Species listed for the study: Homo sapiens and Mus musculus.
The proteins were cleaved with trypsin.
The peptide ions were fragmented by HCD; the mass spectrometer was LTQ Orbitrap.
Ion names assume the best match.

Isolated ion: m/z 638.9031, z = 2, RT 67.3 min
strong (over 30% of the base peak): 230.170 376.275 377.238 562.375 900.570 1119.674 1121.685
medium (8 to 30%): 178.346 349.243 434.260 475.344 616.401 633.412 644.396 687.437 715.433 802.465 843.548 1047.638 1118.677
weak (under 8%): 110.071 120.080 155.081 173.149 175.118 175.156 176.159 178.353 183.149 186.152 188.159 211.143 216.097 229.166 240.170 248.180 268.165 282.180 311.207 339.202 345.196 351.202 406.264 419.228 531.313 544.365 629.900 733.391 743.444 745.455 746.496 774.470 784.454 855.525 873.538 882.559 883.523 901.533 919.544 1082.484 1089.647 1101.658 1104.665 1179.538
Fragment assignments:
120.08 → immonium F
155.08 → int(GP)
183.15 → int(PL-CO)
211.14 → int(PL)
230.17 → intact tag
268.17 → int(GPL)
282.18 → int(PLA)
339.20 → int(GPLA)
349.24 → a1
376.28 → y1
377.24 → b1
406.26 → a2
434.26 → b2
475.34 → y2
531.31 → b3
544.37 → y3-H2O
562.38 → y3
616.40 → a4
629.90 → prec-H2O²⁺
633.41 → y4
644.40 → b4
687.44 → a5
715.43 → b5
746.50 → y5
774.47 → a6
784.45 → b6-H2O
802.47 → b6
843.55 → y6
873.54 → a7
882.56 → y7-H2O
883.52 → b7-H2O
900.57 → y7
901.53 → b7
Peptide: (tmt)-FGPLASVK(tmt)
Reliability: confident
Molecular formula: C55[13C]8H103N11[15N]2O14
Theoretical neutral mass: 1275.7957 Da
Precursor error: -3.1 ppm
Intensity explained: 74%
Backbone bonds with an ion: 7 of 7
Stretches of unproven order: none